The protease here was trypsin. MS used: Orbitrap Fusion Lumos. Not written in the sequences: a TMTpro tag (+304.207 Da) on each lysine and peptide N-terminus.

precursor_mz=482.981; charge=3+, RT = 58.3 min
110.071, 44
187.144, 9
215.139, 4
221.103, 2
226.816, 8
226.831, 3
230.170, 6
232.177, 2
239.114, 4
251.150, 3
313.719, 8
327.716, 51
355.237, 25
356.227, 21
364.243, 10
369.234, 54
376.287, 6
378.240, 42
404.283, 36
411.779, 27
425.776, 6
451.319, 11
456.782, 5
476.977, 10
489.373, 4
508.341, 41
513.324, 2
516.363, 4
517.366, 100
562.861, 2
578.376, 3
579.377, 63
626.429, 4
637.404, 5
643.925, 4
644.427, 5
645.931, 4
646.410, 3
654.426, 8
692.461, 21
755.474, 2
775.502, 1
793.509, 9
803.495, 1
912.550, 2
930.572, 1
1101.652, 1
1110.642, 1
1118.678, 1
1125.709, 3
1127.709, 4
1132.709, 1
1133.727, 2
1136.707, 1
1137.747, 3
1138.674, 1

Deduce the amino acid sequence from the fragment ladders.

In neutral form, the 3+ precursor at m/z 482.981 has a mass of 1445.921 Da.

With water plus a proton (19.018) as the starting point, the y ladder from the C-terminus reads:
y1 451.319: +432.301 = K(+304.21)
y2 508.341: +57.022 = G
y3 579.377: +71.036 = A
y4 692.461: +113.084 = L/I
y5 793.509: +101.048 = T
y6 930.572: +137.063 = H
Step from the final y ion to the whole peptide (MH+): 516.36 = a gap that could be L/I + V, after taking off the terminal +304.21

b ladder as read from the N-terminus, with a proton (1.007) as the base:
b1 404.283: +403.276 = V with the terminal +304.21
b2 517.366: +113.083 = L/I
b3 654.426: +137.060 = H
b4 755.474: +101.048 = T

Peptide: VLHTLAGK | calculated mass: 1445.922 Da. The masses do not tell L from I, so that choice is not read from the ladders.

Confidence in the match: 99%
Fragment assignments: 451.319 y1+; 508.341 y2+; 579.377 y3+; 692.461 y4+; 793.509 y5+; 930.572 y6+; 404.283 b1+; 517.366 b2+; 654.426 b3+; 327.716 b3++; 755.474 b4+; 378.240 b4++; 775.502 y5-H2O+; 912.550 y6-H2O+; 456.782 y6-H2O++; 513.324 y7-H2O++; 369.234 b4-H2O++; 425.776 b5-H2O++; 376.287 a1+; 489.373 a2+; 626.429 a3+; 476.977 precursor-H2O+++; 187.144 int(TL-CO); 215.139 int(TL); 221.103 int(HT-H2O); 239.114 int(HT); 251.150 int(LH); 110.071 imm. H